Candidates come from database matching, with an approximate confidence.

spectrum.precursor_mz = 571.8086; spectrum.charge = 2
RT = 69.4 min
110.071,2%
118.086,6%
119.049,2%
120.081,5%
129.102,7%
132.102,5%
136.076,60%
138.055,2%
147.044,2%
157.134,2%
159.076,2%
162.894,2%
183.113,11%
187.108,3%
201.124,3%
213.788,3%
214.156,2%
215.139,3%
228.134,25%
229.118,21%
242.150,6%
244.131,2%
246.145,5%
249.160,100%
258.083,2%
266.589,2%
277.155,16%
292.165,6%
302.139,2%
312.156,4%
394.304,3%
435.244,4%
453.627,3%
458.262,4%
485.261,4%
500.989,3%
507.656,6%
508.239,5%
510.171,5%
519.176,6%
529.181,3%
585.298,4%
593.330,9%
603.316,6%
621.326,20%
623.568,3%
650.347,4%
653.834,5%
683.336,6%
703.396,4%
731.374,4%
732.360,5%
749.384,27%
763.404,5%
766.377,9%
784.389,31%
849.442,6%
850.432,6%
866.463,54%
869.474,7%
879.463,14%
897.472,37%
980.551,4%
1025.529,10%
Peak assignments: 118.09 -> y(1); 246.15 -> y(2); 703.40 -> y(6); 866.46 -> y(7); 277.16 -> b(2); 683.34 -> b(5); 784.39 -> b(6); 897.47 -> b(7); 1025.53 -> b(8); 228.13 -> y(2)-H2O; 229.12 -> y(2)-NH3; 849.44 -> y(7)-NH3; 766.38 -> b(6)-H2O; 879.46 -> b(7)-H2O; 249.16 -> a(2); 869.47 -> a(7); 214.16 -> internal IQ-CO; 215.14 -> internal TI; 242.15 -> internal IQ; 244.13 -> internal KD; 292.17 -> internal YK; 458.26 -> internal KDTI; 508.24 -> internal YKDT; 136.08 -> immonium Y
Top hit: YIYKDTIQV
P(correct): 0.99
Other contenders: none
Chemical formula: C54H83N11O16
Monoisotopic mass: 1141.6019 Da
Precursor mass error: +0.6 ppm
Matched intensity: 69%
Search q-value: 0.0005
Species: Homo sapiens
Order taken from the database: Y1-I2, K4-D5

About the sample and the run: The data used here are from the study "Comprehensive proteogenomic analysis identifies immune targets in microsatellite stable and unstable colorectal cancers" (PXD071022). Taxonomy: Homo sapiens. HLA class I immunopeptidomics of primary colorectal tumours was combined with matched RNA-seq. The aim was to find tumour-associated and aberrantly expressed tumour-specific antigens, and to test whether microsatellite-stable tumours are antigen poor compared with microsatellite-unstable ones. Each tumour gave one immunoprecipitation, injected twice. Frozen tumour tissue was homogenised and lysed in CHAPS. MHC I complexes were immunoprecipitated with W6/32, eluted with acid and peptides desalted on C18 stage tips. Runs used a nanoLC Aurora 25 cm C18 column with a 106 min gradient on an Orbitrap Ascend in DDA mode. Experimental condition: material: primary tumor tissue (colon); clinical group: colorectal adenocarcinoma; extract: HLA class I peptides (W6/32 immunoprecipitation). Enzyme: none (no digestion step). Mass spectrometer: Orbitrap Ascend.